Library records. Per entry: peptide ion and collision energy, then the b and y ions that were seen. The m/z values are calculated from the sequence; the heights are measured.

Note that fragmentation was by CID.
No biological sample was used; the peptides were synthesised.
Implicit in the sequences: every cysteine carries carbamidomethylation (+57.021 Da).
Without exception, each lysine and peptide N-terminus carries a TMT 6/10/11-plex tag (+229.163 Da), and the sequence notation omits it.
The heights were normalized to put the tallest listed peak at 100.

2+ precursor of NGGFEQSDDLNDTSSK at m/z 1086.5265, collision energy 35
344.213 [8] b(1)
376.276 [12] y(1)
401.235 [4] b(2)
458.256 [9] b(3)
463.308 [12] y(2)
550.340 [13] y(3)
605.324 [16] b(4)
651.387 [87] y(4)
734.367 [35] b(5)
766.414 [17] y(5)
862.426 [28] b(6)
880.457 [26] y(6)
914.924 [2] y(15)(2+)
949.458 [12] b(7)
993.541 [100] y(7)
1064.485 [83] b(8)
1108.568 [64] y(8)
1179.512 [94] b(9)
1223.595 [13] y(9)
1292.596 [19] b(10)
1310.627 [23] y(10)
1406.639 [10] b(11)
1438.686 [12] y(11)
1521.666 [70] b(12)
1567.729 [6] y(12)
1622.713 [4] b(13)
1709.745 [4] b(14)
1714.797 [2] y(13)
1771.818 [4] y(14)
1796.777 [4] b(15)
1828.840 [11] y(15)

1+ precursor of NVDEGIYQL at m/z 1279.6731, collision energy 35
443.282 [8] b(2)
558.308 [56] b(3)
687.351 [31] b(4)
744.373 [44] b(5)
857.457 [91] b(6)
1020.520 [75] b(7)
1148.578 [100] b(8)

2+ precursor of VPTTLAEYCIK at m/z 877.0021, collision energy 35
329.239 [30] b(1)
376.276 [12] y(1)
489.360 [5] y(2)
527.339 [1] b(3)
613.836 [2] y(8)(2+)
628.387 [4] b(4)
649.390 [11] y(3)
712.886 [13] y(10)(2+)
741.471 [6] b(5)
812.508 [23] b(6)
941.551 [20] b(7)
1012.534 [17] y(6)
1104.614 [4] b(8)
1125.618 [6] y(7)
1226.665 [5] y(8)
1264.645 [4] b(9)
1327.713 [2] y(9)
1377.729 [6] b(10)
1424.766 [100] y(10)

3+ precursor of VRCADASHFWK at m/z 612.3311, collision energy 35
281.681 [1] y(2)(2+)
329.239 [3] b(1)
355.215 [1] y(3)(2+)
358.707 [4] b(4)(2+)
376.276 [33] y(1)
416.221 [45] b(5)(2+)
423.745 [15] y(4)(2+)
451.739 [11] b(6)(2+)
467.261 [3] y(5)(2+)
485.340 [4] b(2)
495.255 [12] b(7)(2+)
502.779 [31] y(6)(2+)
560.293 [5] y(7)(2+)
562.355 [100] y(2)
563.785 [81] b(8)(2+)
595.811 [7] y(8)(2+)
637.319 [35] b(9)(2+)
645.370 [1] b(3)
675.827 [4] y(9)(2+)
709.423 [64] y(3)
716.407 [7] b(4)
730.359 [15] b(10)(2+)
753.877 [1] y(10)(2+)
831.434 [41] b(5)
846.482 [8] y(4)
902.472 [4] b(6)
933.514 [1] y(5)
989.504 [13] b(7)
1004.552 [12] y(6)
1126.562 [4] b(8)

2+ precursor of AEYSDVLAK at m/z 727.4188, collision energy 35
301.207 [14] b(1)
330.236 [2] y(4)(2+)
376.276 [57] y(1)
430.250 [33] b(2)
431.266 [7] y(6)(2+)
447.313 [32] y(2)
512.797 [2] y(7)(2+)
560.397 [29] y(3)
577.319 [2] y(8)(2+)
593.313 [16] b(3)
659.465 [82] y(4)
680.345 [17] b(4)
774.492 [13] y(5)
795.372 [100] b(5)
861.524 [26] y(6)
894.441 [32] b(6)
1007.525 [28] b(7)
1024.588 [31] y(7)
1078.562 [23] b(8)
1153.630 [15] y(8)

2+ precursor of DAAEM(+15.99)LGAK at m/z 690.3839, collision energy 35
345.197 [100] b(1)
376.276 [100] y(1)
504.334 [100] y(3)
616.314 [100] b(4)
617.418 [50] y(4)
764.454 [50] y(5)
876.433 [50] b(6)
1035.571 [50] y(8)

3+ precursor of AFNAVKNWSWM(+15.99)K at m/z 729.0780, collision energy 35
545.345 [100] b(6)(2+)
602.366 [100] b(7)(2+)
695.406 [100] b(8)(2+)
943.013 [50] y(11)(2+)
982.502 [100] y(5)

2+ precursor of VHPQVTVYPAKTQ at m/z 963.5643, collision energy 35
329.239 [25] b(1)
466.298 [77] b(2)
563.350 [4] b(3)
605.382 [8] y(3)
618.363 [2] y(9)(2+)
625.858 [1] b(9)(2+)
676.419 [4] y(4)
682.393 [1] y(10)(2+)
691.409 [14] b(4)
730.919 [7] y(11)(2+)
773.472 [96] y(5)
790.477 [100] b(5)
799.449 [31] y(12)(2+)
840.006 [52] b(11)(2+)
890.530 [48] b(12)(2+)
891.525 [18] b(6)
936.535 [53] y(6)
990.593 [19] b(7)
1035.604 [14] y(7)
1136.651 [39] y(8)
1153.657 [33] b(8)
1235.720 [16] y(9)
1250.709 [1] b(9)
1321.747 [4] b(10)
1363.778 [11] y(10)
1460.831 [90] y(11)
1597.890 [8] y(12)

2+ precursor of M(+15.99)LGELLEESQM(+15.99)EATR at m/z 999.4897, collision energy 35
967.415 [100] y(8)
1096.458 [2] y(9)
1160.607 [1] b(8)
1322.626 [1] y(11)

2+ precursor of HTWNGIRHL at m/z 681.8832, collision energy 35
269.161 [10] y(2)
269.677 [1] y(4)(2+)
367.229 [24] b(1)
384.703 [2] b(4)(2+)
413.214 [3] b(5)(2+)
425.262 [8] y(3)
468.277 [8] b(2)
469.756 [5] b(6)(2+)
538.346 [6] y(4)
547.806 [78] b(7)(2+)
595.367 [26] y(5)
616.336 [100] b(8)(2+)
654.356 [8] b(3)
709.410 [13] y(6)
768.399 [10] b(4)
825.421 [7] b(5)
895.490 [27] y(7)
938.505 [16] b(6)
996.537 [53] y(8)
1094.606 [15] b(7)

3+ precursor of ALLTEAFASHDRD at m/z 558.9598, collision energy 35
271.620 [19] y(4)(2+)
290.146 [12] y(2)
301.207 [6] b(1)
350.654 [56] y(6)(2+)
405.173 [19] y(3)
414.291 [31] b(2)
424.188 [38] y(7)(2+)
459.707 [25] y(8)(2+)
524.228 [44] y(9)(2+)
527.375 [44] b(3)
542.232 [56] y(4)
628.423 [19] b(4)
629.264 [100] y(5)
631.294 [12] y(11)(2+)
635.853 [19] b(10)(2+)
687.836 [6] y(12)(2+)
693.367 [62] b(11)(2+)
700.301 [75] y(6)
757.466 [56] b(5)
828.503 [88] b(6)
847.369 [25] y(7)
918.406 [6] y(8)
975.571 [6] b(7)

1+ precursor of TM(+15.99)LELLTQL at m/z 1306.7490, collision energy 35
478.253 [4] b(2)
591.337 [7] b(3)
720.380 [28] b(4)
833.464 [59] b(5)
946.548 [100] b(6)
976.538 [2] y(8)
1047.596 [68] b(7)
1175.654 [82] b(8)